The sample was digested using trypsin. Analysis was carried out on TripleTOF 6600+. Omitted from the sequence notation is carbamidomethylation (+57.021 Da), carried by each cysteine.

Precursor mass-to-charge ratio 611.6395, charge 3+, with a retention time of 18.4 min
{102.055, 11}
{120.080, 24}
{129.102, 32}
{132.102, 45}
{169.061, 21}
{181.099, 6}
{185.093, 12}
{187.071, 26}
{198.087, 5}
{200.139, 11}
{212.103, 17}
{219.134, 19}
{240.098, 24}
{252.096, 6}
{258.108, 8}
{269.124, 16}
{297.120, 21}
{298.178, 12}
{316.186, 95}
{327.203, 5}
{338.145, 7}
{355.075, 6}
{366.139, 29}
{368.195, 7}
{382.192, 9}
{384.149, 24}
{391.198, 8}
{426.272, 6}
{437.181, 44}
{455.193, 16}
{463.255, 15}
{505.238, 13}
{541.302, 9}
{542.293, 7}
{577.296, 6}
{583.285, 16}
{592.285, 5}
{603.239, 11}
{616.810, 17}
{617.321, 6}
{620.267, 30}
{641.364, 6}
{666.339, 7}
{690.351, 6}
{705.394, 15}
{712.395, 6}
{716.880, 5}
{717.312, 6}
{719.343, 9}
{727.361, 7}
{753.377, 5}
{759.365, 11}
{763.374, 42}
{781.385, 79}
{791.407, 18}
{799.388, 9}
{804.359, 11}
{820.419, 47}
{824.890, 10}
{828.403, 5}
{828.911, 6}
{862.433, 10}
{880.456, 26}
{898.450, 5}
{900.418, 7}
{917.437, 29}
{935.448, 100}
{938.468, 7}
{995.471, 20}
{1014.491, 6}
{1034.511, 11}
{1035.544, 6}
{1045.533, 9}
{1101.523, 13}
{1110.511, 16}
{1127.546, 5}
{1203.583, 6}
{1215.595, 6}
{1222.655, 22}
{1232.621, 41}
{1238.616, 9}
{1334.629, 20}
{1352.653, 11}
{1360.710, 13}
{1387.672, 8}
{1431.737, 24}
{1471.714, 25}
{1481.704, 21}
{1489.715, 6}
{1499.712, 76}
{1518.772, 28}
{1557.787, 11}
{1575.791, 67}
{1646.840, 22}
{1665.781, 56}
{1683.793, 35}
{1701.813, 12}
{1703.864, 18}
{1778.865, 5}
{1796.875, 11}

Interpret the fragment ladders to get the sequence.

For the precursor at m/z 611.6395 in charge state 3+, the neutral mass is 1831.897 Da.

Start at 19.018 (water plus a proton) and follow the y series from the C-terminus:
y1 132.102: +113.084 = L/I
y2 219.134: +87.032 = S
y3 316.186: +97.052 = P
y4 463.255: +147.069 = F
y5 577.296: +114.041 = N
y6 705.394: +128.098 = K
y7 820.419: +115.025 = D
y8 935.448: +115.029 = D
y9 1034.511: +99.063 = V
y11 1232.621: +198.110 = a gap, perhaps P + T
y12 1360.710: +128.089 = K
y13 1431.737: +71.027 = A
y14 1518.772: +87.035 = S
y15 1575.791: +57.019 = G
y16 1646.840: +71.049 = A
y17 1703.864: +57.024 = G
The gap from the last y ion to the whole peptide (MH+) is 129.04, which corresponds to E

b ions, from the N-terminus, starting at a proton (1.007):
b 187.071: +186.064 = a gap, perhaps W, or A + D, or E + G
b 258.108: +71.037 = A
b 799.388: +541.280 = residues left unassigned
b 898.450: +99.062 = V
b 1701.813: +803.363 = residues left unassigned
The whole peptide (MH+ - H2O) lies 113.08 above the last b ion, matching L/I

From these steps alone: EGAGSAK[gap 198.110]VDDKNFPSL. Each L may be isoleucine.

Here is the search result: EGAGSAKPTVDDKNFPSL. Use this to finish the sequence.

PT weighs 198.100, for the gap of 198.110.
The peptide's calculated mass is 1831.895 Da.

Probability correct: 99%
Assigned peaks: a1 (102.055) | immonium F (120.080) | y1 (132.102) | b2-18 (169.061) | internal-PS (185.093) | b2 (187.071) | internal-AK (200.139) | y2 (219.134) | b3-18 (240.098) | b3 (258.108) | b4-18 (297.120) | y3-18 (298.178) | y3 (316.186) | internal-KPT (327.203) | b5-18 (384.149) | b9-18^2 (391.198) | internal-KPTV (426.272) | b6-18 (455.193) | y4 (463.255) | internal-DKNF (505.238) | y5 (577.296) | b7-18 (583.285) | y11^2 (616.810) | y6 (705.394) | b15^2 (759.365) | b9-18 (781.385) | b9 (799.388) | y7 (820.419) | b10-18 (880.456) | b10 (898.450) | y8-18 (917.437) | y8 (935.448) | b11-18 (995.471) | y9 (1034.511) | b12-18 (1110.511) | y11-17 (1215.595) | y11 (1232.621) | b13-18 (1238.616) | b14-18 (1352.653) | y12 (1360.710) | y13 (1431.737) | b15-18 (1499.712) | y14 (1518.772) | y15-18 (1557.787) | y15 (1575.791) | y16 (1646.840) | b17-18 (1683.793) | b17 (1701.813) | y17 (1703.864)